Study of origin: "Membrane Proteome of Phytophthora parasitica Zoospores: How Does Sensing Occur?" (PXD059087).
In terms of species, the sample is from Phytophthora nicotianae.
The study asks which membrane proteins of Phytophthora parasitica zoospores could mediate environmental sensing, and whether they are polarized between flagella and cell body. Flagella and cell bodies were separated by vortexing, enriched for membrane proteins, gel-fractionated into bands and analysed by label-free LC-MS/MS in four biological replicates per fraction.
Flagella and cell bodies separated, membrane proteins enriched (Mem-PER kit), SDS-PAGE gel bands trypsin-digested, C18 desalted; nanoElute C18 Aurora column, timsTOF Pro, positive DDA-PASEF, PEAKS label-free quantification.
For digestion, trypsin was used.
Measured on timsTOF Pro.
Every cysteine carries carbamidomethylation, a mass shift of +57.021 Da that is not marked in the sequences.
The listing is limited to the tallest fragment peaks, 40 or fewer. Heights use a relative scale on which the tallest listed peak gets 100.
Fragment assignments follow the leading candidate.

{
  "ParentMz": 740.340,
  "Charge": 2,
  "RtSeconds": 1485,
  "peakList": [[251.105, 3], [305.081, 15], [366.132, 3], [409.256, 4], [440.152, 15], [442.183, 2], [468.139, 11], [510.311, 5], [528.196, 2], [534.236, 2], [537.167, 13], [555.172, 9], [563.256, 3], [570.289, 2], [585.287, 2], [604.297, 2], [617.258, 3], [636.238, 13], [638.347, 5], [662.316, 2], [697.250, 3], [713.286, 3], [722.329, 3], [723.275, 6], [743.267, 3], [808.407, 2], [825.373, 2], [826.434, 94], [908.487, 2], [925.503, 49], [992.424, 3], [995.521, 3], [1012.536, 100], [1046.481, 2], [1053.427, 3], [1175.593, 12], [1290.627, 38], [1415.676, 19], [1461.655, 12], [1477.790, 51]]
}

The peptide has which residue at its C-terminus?
The residue is lysine (K).

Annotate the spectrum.
| m/z | ion |
|---|---|
| 638.347 | y5 |
| 826.434 | y7 |
| 925.503 | y8 |
| 1012.536 | y9 |
| 1175.593 | y10 |
| 1290.627 | y11 |
| 305.081 | b2 |
| 468.139 | b3 |
| 555.172 | b4 |
| 908.487 | y8-NH3 |
| 995.521 | y9-NH3 |
| 537.167 | b4-H2O |
| 636.238 | b5-H2O |
| 723.275 | b6-H2O |
| 1053.427 | b9-H2O |
| 440.152 | a3 |
| 251.105 | int YS |
| 366.132 | int DYS |

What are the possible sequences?
(ac)-M(ox)DYSVSTQTYVK
Reliability: 0.99
Could also be: -

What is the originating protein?
MPN domain-containing protein (L914_10283, W2N7C8), residues 17 to 28; it is shared, with other genes numbering 2.

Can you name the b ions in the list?
b2, b3 and b4.

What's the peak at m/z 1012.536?
Peak at m/z 1012.536, assigned y9: the last 9 residues (SVSTQTYVK), charge 1+.